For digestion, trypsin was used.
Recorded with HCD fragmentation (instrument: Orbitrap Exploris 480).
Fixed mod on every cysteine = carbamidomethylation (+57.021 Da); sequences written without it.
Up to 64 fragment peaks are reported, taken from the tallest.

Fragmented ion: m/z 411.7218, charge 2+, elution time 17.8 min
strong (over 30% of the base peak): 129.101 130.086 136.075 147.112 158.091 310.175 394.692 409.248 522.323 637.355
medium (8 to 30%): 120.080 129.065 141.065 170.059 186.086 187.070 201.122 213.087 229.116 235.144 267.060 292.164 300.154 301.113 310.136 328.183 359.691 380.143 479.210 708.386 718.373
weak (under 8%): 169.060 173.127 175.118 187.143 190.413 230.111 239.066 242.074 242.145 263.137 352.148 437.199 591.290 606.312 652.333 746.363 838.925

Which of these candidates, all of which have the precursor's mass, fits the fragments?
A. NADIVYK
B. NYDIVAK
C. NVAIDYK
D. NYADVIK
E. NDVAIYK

Answer: A, NADIVYK.

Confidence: 0.99
Peaks accounted for:
129.10 → y1-H2O
130.09 → y1-NH3
136.08 → imm Y
147.11 → y1
158.09 → a2
169.06 → b2-NH3
186.09 → b2
187.07 → int. AD
201.12 → int. DI-CO
229.12 → int. DI
235.14 → int. VY-CO
263.14 → int. VY
292.16 → y2-H2O
300.15 → int. ADI
301.11 → b3
310.18 → y2
328.18 → int. DIV
409.25 → y3
522.32 → y4
637.36 → y5
708.39 → y6